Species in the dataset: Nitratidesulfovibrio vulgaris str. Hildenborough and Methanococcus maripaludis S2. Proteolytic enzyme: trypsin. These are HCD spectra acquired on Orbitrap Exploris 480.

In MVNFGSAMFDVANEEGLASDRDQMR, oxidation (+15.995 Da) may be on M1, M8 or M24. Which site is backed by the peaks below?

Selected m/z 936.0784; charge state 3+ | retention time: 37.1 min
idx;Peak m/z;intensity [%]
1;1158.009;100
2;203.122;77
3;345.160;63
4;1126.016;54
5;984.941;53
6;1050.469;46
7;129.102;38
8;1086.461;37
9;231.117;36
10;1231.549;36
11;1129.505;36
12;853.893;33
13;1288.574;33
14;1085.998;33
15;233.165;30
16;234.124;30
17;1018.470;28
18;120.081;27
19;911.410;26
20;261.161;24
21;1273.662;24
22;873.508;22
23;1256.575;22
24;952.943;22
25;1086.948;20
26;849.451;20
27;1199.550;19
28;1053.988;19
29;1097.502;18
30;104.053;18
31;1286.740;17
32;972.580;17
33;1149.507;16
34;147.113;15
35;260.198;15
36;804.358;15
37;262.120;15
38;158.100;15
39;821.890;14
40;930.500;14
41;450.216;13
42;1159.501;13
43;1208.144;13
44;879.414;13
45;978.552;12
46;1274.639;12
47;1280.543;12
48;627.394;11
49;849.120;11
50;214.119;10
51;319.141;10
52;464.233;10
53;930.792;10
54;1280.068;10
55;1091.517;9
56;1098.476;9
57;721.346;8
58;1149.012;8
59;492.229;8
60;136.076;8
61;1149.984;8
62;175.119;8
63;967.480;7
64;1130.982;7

The site of modification is M24; the peptide is MVNFGSAMFDVANEEGLASDRDQM(ox)R. M24 fits y15²⁺ at 853.893, y16²⁺ at 911.410 and y17²⁺ at 984.941; the alternative, M8, fails to. M24, not M1, is consistent with b3 at 345.160, y17²⁺ at 984.941 and y21²⁺ at 1158.009.

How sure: 99%
Assignments: 175.119 y1; 450.216 y3; 721.346 y5; 804.358 y14²⁺; 853.893 y15²⁺; 911.410 y16²⁺; 984.941 y17²⁺; 1050.469 y18²⁺; 1085.998 y19²⁺; 1129.505 y20²⁺; 1158.009 y21²⁺; 1231.549 y22²⁺; 1288.574 y23²⁺; 231.117 b2; 345.160 b3; 492.229 b4; 879.414 y16-CH4SO²⁺; 952.943 y17-CH4SO²⁺; 1018.470 y18-CH4SO²⁺; 1053.988 y19-CH4SO²⁺; 1097.502 y20-CH4SO²⁺; 1126.016 y21-CH4SO²⁺; 1149.012 y21-H2O²⁺; 1149.507 y21-NH3²⁺; 1199.550 y22-CH4SO²⁺; 1256.575 y23-CH4SO²⁺; 1280.068 y23-NH3²⁺; 203.122 a2; 464.233 a4; 214.119 int(VN); 234.124 int(NF-CO); 262.120 int(NF); 319.141 int(NFG); 104.053 M immonium; 120.081 F immonium